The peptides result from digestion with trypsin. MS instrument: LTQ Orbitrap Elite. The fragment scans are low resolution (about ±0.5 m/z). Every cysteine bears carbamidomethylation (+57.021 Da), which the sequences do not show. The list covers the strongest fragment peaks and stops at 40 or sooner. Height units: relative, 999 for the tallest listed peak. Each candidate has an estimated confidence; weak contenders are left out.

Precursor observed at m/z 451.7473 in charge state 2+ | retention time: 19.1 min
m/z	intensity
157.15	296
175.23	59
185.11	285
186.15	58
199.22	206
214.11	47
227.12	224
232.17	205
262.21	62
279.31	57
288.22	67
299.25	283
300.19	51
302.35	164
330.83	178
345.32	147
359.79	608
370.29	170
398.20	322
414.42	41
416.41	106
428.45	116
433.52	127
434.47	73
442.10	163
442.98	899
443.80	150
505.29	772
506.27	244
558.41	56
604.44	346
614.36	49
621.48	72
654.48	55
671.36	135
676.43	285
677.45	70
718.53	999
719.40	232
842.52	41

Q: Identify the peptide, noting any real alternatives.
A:
  ALNVCLGR	firm, 99%

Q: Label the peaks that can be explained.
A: 157.15 (a2 or y1-H2O) | 175.23 (y1) | 185.11 (b2) | 214.11 (y2-H2O) | 232.17 (y2) | 299.25 (b3) | 345.32 (y3) | 359.79 (y6++) | 370.29 (a4) | 398.20 (b4) | 416.41 (y7++) | 442.98 (precursor-H2O++) | 505.29 (y4) | 506.27 (y4 iso1) | 558.41 (b5) | 604.44 (y5) | 654.48 (b6-NH3) | 671.36 (b6) | 718.53 (y6) | 719.40 (y6 iso1)

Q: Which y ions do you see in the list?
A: y1, y2, y3, y4, y5, y6 and y7.

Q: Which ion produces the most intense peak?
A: Ion y6 is the peak at m/z 718.53: the last 6 residues (NVCLGR), charge 1+.

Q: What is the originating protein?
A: RNA editing associated helicase 2 (REH2, Q581T1), residues 2080 to 2087.